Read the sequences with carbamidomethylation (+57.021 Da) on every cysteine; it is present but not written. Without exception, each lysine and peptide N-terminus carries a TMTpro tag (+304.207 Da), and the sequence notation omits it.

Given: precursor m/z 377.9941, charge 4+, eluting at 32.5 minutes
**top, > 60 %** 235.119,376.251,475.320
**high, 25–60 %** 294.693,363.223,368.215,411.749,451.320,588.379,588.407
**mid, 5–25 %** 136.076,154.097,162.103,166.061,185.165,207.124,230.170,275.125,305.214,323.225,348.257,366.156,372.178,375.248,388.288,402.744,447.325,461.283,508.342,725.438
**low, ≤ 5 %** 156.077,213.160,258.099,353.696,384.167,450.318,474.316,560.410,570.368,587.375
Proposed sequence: AVLVPHHK (very strong)
Elemental formula: C58[13C]14H119N15[15N]4O15
Theoretical neutral mass: 1507.9484 Da
Precursor mass error: -0.7 ppm
Share of listed intensity explained: 79%
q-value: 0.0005
From protein: SEC23-interacting protein (Sec23ip, Q6NZC7)
Location: 841-848
Species: Mus musculus
Observed mass: 1507.947 Da
Order not fixed by the main ion series: none
Fragment assignments: 451.32 = y1, 588.38 = y2, 294.69 = y2²⁺, 725.44 = y3, 363.22 = y3²⁺, 411.75 = y4²⁺, 461.28 = y5²⁺, 376.25 = b1, 475.32 = b2, 588.41 = b3, 570.37 = y2-H2O, 348.26 = a1, 447.33 = a2, 560.41 = a3, 185.17 = internal VL-CO, 207.12 = internal PH-CO, 213.16 = internal VL, 235.12 = internal PH, 275.13 = internal HH, 372.18 = internal PHH, 305.21 = tag ion

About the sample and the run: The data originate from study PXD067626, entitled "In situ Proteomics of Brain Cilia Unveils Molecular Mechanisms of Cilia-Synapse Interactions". Source species: Mus musculus. Conditions of this sample: extract: streptavidin-enriched biotinylated proteins; fraction: fraction 10. Protease: trypsin. Fragmentation technique: HCD.